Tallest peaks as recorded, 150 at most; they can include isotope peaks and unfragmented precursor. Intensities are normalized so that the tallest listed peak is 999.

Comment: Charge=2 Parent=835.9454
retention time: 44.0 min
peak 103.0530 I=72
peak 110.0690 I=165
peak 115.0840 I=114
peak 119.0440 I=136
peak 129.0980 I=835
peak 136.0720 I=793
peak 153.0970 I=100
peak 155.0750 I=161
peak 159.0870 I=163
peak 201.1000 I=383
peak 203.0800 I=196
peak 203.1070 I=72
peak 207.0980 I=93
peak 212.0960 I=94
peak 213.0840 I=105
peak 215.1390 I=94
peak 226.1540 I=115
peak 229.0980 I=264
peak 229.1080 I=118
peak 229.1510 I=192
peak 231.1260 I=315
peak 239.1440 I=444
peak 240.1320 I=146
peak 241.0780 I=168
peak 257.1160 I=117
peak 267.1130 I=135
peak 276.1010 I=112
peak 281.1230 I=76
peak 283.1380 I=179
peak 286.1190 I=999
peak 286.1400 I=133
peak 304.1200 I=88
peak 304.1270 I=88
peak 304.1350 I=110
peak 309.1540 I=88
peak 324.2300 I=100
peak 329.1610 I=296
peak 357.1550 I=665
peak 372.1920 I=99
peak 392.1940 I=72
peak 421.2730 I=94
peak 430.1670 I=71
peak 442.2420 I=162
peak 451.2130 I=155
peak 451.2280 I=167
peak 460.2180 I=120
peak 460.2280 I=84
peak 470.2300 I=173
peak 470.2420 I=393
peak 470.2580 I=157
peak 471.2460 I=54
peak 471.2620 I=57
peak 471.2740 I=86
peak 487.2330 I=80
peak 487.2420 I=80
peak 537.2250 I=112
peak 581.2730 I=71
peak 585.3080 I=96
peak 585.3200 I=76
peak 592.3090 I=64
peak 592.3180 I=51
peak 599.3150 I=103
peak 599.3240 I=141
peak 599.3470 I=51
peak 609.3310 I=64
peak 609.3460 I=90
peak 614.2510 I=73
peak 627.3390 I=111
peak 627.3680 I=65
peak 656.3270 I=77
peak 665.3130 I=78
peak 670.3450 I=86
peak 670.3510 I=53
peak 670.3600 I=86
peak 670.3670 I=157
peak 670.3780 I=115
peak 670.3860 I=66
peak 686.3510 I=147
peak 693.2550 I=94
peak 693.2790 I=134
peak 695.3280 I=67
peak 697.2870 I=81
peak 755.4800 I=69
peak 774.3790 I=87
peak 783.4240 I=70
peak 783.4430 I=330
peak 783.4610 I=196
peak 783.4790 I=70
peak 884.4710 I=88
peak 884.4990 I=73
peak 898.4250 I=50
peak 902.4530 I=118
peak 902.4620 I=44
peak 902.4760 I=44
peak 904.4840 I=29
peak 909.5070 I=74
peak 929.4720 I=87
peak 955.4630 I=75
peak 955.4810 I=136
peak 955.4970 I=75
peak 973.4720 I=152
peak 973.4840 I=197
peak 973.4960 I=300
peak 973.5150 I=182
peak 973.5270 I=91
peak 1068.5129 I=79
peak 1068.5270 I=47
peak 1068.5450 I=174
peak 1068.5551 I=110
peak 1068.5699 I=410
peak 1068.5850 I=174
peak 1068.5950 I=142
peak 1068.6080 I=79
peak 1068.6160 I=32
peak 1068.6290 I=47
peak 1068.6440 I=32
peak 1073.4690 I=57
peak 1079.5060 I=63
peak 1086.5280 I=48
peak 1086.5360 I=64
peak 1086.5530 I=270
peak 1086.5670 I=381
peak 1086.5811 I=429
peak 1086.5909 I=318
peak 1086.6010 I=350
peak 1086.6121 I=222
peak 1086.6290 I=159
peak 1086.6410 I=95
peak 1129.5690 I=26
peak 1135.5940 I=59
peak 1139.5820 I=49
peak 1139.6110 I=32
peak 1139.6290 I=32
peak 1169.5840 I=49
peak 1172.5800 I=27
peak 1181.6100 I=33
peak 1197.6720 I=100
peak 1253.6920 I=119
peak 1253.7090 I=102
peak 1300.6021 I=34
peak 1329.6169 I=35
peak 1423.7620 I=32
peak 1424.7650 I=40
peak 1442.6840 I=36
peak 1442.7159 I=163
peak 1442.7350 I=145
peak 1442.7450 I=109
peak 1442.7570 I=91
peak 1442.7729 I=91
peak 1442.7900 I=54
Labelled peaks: {"229.1510": "y2 +LP", "585.3080": "y6", "203.0800": "b2 +MA", "304.1350": "b3 +T", "627.3390": "b6 +PLL", "774.3790": "b7 +M[Oxidation]", "902.4530": "b8 +Q", "973.4840": "b9 +A", "1086.5670": "b10 +L", "1442.7159": "b14", "1253.6920": "y12-NH3", "286.1190": "b3-H2O", "609.3460": "b6-H2O", "884.4710": "b8-H2O", "955.4810": "b9-H2O", "1068.5551": "b10-H2O"}
What it could be:
#1 MATPLLM[Oxidation]QALPMGALP (secure)
Formula: C74H127N17O20S3
Bond coverage: 8 of 15
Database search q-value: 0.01
Precursor neutral mass: 1669.876 Da

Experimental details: The material is from Homo sapiens. Note that the peptides were measured with no protease digestion. MS instrument: TripleTOF 5600.